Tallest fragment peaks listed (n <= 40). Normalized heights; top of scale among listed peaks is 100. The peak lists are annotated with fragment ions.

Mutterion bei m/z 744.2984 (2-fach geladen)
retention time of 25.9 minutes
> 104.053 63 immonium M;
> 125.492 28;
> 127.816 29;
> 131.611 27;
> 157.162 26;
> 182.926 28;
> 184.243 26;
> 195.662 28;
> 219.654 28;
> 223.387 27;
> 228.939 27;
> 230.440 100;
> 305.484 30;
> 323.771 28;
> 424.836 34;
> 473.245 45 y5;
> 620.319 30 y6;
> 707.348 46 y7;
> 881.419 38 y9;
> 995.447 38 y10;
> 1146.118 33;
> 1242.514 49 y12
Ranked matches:
1. MNSC(+57.02)NSSSFGPSGR | high
Mods: carbamidomethylation on C4; Formula: C57H90N20O23S2; Monoisotopic mass: 1486.5929 Da; Precursor error: -7.2 ppm; Share of listed intensity explained: 38%; Bond coverage: 6 of 13; Organism: Homo sapiens; Order not shown by the fragments: M1-N2, S3-C4, G10-R14

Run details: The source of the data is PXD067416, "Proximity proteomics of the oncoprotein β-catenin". The analysed material came from Homo sapiens. Experimental condition: strain: HEK293T; material: cells, streptavidin pull-down of biotinylated proteins; treatment: biotin; dose: 500 µM biotin; time: 3 h biotin labelling; medium: DMEM with 10% fetal bovine serum. The digesting enzyme was trypsin. MS2 spectra: HCD, acquired on LTQ Orbitrap Velos.